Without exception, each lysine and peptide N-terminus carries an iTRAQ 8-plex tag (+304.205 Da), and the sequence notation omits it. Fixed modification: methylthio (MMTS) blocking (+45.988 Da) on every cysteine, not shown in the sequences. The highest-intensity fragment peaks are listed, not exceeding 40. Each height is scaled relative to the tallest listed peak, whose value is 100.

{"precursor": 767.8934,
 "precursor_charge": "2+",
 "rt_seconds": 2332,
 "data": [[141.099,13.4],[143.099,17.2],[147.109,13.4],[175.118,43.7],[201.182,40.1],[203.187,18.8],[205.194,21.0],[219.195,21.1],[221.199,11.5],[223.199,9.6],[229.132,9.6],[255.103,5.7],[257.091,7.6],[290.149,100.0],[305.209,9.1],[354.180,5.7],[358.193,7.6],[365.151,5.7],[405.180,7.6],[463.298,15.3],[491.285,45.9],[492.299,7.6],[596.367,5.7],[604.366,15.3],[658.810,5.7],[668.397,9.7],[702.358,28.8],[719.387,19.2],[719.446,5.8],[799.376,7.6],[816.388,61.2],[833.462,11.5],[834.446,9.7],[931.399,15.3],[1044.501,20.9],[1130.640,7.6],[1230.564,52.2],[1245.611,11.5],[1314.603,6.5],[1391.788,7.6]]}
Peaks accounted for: y2 at 290.149; y7 at 816.388; b1 at 491.285; y1 at 175.118; y9 at 1044.501; a1 at 463.298; b2 at 604.366; y8 at 931.399; b4 at 833.462; y3 at 405.180
First choice: WIDNPTVDDR
Posterior probability: 0.99
Elemental formula: C60[13C]7H103N18[15N]O22
Cleavages seen: 7 of 9
Species: Homo sapiens
Neutral mass: 1533.772 Da

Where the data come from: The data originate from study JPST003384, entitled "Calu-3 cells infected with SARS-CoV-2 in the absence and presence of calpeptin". The sample was prepared from Homo sapiens. Proteins were digested with trypsin. Measurements were performed with TripleTOF 5600 as the instrument.